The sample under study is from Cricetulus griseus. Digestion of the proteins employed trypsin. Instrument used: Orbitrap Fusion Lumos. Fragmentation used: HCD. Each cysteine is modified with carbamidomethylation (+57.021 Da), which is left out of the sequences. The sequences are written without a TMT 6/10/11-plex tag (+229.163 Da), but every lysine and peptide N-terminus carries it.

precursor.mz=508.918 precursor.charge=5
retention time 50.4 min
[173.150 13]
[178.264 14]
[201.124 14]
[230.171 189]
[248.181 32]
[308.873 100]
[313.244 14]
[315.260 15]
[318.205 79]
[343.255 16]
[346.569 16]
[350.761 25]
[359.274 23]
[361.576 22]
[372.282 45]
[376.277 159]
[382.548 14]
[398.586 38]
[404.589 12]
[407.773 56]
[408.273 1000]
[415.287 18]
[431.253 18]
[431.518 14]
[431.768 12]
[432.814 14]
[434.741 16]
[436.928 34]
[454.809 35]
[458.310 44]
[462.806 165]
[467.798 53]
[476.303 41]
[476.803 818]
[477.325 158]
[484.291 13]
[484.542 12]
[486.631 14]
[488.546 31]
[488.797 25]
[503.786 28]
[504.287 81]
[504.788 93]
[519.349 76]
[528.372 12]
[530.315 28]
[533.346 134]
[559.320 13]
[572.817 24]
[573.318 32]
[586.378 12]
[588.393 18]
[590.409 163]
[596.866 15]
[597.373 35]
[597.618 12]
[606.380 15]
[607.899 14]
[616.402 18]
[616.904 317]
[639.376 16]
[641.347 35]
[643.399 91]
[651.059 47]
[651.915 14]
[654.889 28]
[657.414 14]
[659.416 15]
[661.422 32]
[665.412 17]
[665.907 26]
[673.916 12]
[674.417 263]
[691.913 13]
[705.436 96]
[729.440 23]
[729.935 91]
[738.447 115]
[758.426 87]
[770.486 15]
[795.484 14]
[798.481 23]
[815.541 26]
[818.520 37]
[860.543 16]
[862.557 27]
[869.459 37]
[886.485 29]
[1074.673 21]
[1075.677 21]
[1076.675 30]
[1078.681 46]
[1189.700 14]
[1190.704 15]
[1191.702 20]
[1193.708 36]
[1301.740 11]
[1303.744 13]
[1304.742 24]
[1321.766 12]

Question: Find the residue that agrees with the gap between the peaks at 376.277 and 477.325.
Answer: Between the peaks lies a gap of 101.048, matching threonine (T), for which the residue mass is 101.048.

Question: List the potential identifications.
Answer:
  IKDHLQN[Deamidated]GKLDLTK	99%

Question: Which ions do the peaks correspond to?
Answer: 230.171 whole tag | 315.260 a1 | 318.205 b4^3 | 343.255 b1 | 350.761 b2^2 | 376.277 y1 | 398.586 b6^3 | 408.273 b3^2 | 415.287 int GK | 436.928 b7^3 | 467.798 b4-H2O^2 | 476.803 b4^2 | 477.325 y2 | 528.372 int GKL | 530.315 int N[Deamidated]GK | 533.346 b5^2 | 586.378 int KLD | 588.393 y6^2 | 590.409 y3 | 597.373 b6^2 | 607.899 y7-H2O^2 | 616.904 y7^2 | 643.399 int N[Deamidated]GKL | 651.059 b11^3 | 654.889 b7^2 | 665.412 y8-H2O^2 | 665.907 y8-NH3^2 | 674.417 y8^2 | 705.436 y4 | 729.440 y9-H2O^2 | 729.935 y9-NH3^2 | 738.447 y9^2 | 815.541 b3 | 818.520 y5

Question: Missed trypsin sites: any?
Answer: Count: 2. Location: after K2 and K9.

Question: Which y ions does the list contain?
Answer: y1, y2, y3, y4, y5, y6, y7, y8 and y9.